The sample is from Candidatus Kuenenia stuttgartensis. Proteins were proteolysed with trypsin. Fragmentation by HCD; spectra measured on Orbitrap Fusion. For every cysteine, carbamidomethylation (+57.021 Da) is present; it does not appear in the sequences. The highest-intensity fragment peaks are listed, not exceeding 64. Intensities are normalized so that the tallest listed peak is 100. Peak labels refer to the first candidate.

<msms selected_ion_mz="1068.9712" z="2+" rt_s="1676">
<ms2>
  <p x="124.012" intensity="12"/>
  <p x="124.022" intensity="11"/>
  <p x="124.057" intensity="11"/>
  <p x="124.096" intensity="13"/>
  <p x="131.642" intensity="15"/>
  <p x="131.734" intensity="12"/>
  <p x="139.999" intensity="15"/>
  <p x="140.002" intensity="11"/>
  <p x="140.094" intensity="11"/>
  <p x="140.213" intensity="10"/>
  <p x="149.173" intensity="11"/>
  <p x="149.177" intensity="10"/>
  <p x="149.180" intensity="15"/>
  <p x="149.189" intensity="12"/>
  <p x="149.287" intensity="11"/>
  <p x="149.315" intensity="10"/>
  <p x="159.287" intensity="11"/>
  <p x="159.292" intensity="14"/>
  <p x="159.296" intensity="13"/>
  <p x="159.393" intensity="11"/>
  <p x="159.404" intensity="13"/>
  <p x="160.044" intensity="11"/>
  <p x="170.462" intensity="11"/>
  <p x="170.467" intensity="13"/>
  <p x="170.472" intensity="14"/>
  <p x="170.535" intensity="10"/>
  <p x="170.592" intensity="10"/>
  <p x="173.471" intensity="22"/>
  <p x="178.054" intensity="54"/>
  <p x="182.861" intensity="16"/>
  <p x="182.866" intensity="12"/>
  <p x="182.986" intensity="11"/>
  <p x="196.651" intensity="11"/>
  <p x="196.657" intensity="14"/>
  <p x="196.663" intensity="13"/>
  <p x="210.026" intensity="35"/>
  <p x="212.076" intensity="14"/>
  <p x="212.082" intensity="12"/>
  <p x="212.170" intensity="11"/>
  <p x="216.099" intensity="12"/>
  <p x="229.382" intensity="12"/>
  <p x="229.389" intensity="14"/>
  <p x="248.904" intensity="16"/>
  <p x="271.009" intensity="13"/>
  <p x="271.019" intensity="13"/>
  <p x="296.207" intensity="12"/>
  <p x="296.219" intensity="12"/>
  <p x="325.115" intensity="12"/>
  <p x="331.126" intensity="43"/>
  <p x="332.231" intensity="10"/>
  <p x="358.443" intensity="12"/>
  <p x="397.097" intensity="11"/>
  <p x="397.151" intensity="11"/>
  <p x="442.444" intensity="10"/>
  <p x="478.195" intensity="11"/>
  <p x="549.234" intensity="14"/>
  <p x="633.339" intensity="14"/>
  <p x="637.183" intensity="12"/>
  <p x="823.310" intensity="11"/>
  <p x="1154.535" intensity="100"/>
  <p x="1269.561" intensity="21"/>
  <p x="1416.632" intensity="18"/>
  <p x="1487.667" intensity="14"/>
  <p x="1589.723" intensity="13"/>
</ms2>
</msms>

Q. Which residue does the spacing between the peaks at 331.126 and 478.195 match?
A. The spacing of 147.069 matches phenylalanine (F), whose residue mass is 147.068.

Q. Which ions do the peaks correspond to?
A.
- b2, 216.099
- b3, 331.126
- y3, 332.231
- b4, 478.195
- b5, 549.234
- y5, 633.339
- int PCTYWD, 823.310
- y9, 1154.535
- y10, 1269.561
- y11, 1416.632
- y12, 1487.667

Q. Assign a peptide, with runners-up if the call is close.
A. TNDFATAFDPCTYWDGKK, probability 0.99